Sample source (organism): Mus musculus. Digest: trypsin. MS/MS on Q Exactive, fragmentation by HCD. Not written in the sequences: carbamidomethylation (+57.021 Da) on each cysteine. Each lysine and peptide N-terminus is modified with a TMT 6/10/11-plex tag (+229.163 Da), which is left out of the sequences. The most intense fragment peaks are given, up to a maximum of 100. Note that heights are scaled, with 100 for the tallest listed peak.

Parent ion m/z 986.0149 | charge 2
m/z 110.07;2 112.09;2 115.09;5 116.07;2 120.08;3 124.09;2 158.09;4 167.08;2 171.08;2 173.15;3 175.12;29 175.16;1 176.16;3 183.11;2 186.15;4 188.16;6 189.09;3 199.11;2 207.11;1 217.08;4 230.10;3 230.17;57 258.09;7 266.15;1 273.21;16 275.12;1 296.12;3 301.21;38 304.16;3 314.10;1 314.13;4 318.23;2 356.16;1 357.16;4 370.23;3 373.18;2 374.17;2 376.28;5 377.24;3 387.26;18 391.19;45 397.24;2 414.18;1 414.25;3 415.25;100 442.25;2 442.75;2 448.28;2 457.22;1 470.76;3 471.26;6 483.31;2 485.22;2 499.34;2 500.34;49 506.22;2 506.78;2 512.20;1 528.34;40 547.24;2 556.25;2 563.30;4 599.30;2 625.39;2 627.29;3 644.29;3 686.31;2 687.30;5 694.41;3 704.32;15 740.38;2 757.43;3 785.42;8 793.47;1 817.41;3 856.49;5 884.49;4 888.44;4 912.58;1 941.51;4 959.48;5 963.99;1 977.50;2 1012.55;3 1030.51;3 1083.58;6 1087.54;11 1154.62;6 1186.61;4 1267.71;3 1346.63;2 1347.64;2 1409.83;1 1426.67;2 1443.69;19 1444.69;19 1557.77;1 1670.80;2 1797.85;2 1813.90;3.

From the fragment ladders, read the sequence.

Given a precursor m/z of 986.0149 and a charge of 2+, the neutral mass equals 1970.015 Da.

y series, read from the C-terminus, beginning at water plus a proton (19.018):
y1 175.12: +156.10 = R
y2 304.16: +129.04 = E
y3 391.19: +87.03 = S
y4 506.22: +115.03 = D
y6 704.32: +198.10 = possibly P + T
y7 817.41: +113.09 = L/I
y8 888.44: +71.03 = A
y9 959.48: +71.04 = A
y10 1030.51: +71.03 = A
y11 1087.54: +57.03 = G
y12 1186.61: +99.07 = V
y13 1346.63: +160.02 = C(+57.02)
y14 1443.69: +97.06 = P
Last y -> MH+ (whole peptide): 527.33 = a gap, left open

The b ladder begins at 1.007 (a proton) and is read from the N-terminus:
b1 301.21: +300.20 = A with the terminal +229.16
b2 415.25: +114.04 = N
b3 528.34: +113.09 = L/I
b4 625.39: +97.05 = P
b5 785.42: +160.03 = C(+57.02)
b6 884.49: +99.07 = V
b7 941.51: +57.02 = G
b8 1012.55: +71.04 = A
b9 1083.58: +71.03 = A
b10 1154.62: +71.04 = A
b11 1267.71: +113.09 = L/I

So far the sequence reads ANLPCVGAAAL[198.10 Da]DSER, with masses in place of the unread parts. Leu and Ile weigh the same, so both are written L.

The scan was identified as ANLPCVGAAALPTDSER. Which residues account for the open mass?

198.10: PT, 198.100 by calculation
The peptide's calculated mass is 1970.009 Da.

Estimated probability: 99%
Ions assigned: y1 +R 175.12 | y2 +E 304.16 | y3 +S 391.19 | y4 +D 506.22 | y6 +PT 704.32 | y7 +L 817.41 | y8 +A 888.44 | y9 +A 959.48 | y10 +A 1030.51 | y11 +G 1087.54 | y12 +V 1186.61 | y13 +C 1346.63 | y14 +P 1443.69 | b1 +A 301.21 | b2 +N 415.25 | b3 +L 528.34 | b4 +P 625.39 | b5 +C 785.42 | b6 +V 884.49 | b7 +G 941.51 | b8 +A 1012.55 | b9 +A 1083.58 | b10 +A 1154.62 | b11 +L 1267.71 | y1-NH3 158.09 | y3-H2O 373.18 | y3-NH3 374.17 | y6-H2O 686.31 | y6-NH3 687.30 | y14-NH3 1426.67 | b2-H2O 397.24 | a1 273.21 | a2 387.26 | a3 500.34 | a5 757.43 | a6 856.49 | p-NH3^2 977.50 | internal-TD-CO 189.09 | internal-PT 199.11 | internal-TD 217.08 | internal-PC-CO 230.10 | internal-PC 258.09 | internal-PTD-H2O 296.12 | internal-PTD 314.13 | internal-PCV 357.16 | internal-PCVG 414.18 | internal-NLPC 485.22 | internal-PCVGAA 556.25 | imm R-NH3 112.09 | tag ion 230.17 | y13 isotope 1347.64 | y14 isotope 1444.69